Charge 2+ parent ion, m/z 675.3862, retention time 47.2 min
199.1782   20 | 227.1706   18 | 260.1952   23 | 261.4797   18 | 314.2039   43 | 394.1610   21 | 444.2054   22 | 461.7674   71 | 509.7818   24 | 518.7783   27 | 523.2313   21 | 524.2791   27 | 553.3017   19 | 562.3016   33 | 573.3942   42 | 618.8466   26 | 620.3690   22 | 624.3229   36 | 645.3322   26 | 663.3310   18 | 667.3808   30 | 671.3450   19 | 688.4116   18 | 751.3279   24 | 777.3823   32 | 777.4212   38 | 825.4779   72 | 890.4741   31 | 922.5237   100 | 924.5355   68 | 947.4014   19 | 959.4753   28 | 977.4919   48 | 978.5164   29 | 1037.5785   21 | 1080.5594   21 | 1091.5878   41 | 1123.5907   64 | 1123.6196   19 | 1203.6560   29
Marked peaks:
mz,ion
260.20,y2 +LK
573.39,y5 +LSL
688.41,y6 +D
825.48,y7 +H
922.52,y8 +P
461.77,y8++
518.78,y9++ +N
1123.62,y10 +S
562.30,y10++
618.85,y11++ +L
227.17,b2 +LL
314.20,b3 +S
777.38,b7
890.47,b8 +L
977.49,b9 +S
1203.66,b11 +LL
509.78,y9-H2O++
553.30,y10-H2O++
645.33,b6-NH3
959.48,b9-H2O
199.18,a2
Best candidate: LLSNPHDLSLLK
Confidence: firm, 99%
PTMs: none
Chemical formula: C61H104N16O18
Monoisotopic mass: 1348.7715 Da
Precursor mass error: -10.1 ppm
Backbone bonds with an ion: 11 of 11
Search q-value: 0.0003
Precursor neutral mass: 1348.758 Da
Specificity: one end was not made by the enzyme

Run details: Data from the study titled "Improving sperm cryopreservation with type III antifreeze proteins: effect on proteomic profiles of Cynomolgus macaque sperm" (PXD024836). Recorded for this sample: organism: Macaca fascicularis; material: sperm. Digested with trypsin. MS instrument: timsTOF Pro.